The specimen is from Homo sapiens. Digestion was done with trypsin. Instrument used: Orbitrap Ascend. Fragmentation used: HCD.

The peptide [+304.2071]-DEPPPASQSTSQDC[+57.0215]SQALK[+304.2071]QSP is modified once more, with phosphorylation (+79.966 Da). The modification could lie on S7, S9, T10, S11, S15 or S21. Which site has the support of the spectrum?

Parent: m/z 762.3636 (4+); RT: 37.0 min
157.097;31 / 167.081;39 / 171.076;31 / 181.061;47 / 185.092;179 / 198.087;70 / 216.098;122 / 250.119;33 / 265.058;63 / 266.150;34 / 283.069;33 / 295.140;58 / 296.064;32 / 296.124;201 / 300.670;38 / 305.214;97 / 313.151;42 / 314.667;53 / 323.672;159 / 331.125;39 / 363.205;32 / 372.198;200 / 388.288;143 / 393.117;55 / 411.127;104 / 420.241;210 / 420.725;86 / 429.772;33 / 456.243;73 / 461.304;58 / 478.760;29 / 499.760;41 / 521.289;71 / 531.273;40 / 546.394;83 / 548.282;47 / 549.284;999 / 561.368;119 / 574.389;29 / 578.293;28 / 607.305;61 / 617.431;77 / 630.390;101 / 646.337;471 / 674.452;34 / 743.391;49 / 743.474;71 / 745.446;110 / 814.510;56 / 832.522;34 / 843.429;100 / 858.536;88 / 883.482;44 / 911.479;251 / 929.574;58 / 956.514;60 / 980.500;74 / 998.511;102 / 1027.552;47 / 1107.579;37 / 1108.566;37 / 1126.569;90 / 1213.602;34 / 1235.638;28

The site is S21: [+304.2071]-DEPPPASQSTSQDC[+57.0215]SQALK[+304.2071]QS[+79.9663]P. y3 at 411.127, y4 at 843.429 and y5 at 956.514 can be explained by S21 but not by S15. ion(s): y3 at 411.127, y4 at 843.429 and y5 at 956.514 | fits: S21 | does not fit: S11. The assignment to S21 agrees with y3 at 411.127, y4 at 843.429 and y5 at 956.514, while the assignment to T10 does not.

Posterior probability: 0.99
Fragment annotation: 185.092 -> y2-H3PO4; 198.087 -> int SQ-H2O; 216.098 -> int SQ; 265.058 -> y2-H2O; 266.150 -> int PPA; 283.069 -> y2; 296.064 -> int QS[+79.9663]; 305.214 -> cleaved tag; 313.151 -> y3-H3PO4; 331.125 -> int SQD; 363.205 -> int PPPA; 393.117 -> y3-H2O; 411.127 -> y3; 420.241 -> b1; 429.772 -> y5-H3PO4++; 478.760 -> y5++; 521.289 -> a2; 531.273 -> b2-H2O; 546.394 -> int LK[+304.2071]; 549.284 -> b2; 561.368 -> int K[+304.2071]Q; 578.293 -> int PPPASQ; 617.431 -> int ALK[+304.2071]; 646.337 -> b3; 674.452 -> int LK[+304.2071]Q; 743.391 -> b4; 745.446 -> y4-H3PO4; 843.429 -> y4; 858.536 -> y5-H3PO4; 883.482 -> a6; 911.479 -> b6; 929.574 -> y6-H3PO4; 956.514 -> y5; 980.500 -> b7-H2O; 998.511 -> b7; 1027.552 -> y6; 1108.566 -> b8-H2O; 1126.569 -> b8; 1213.602 -> b9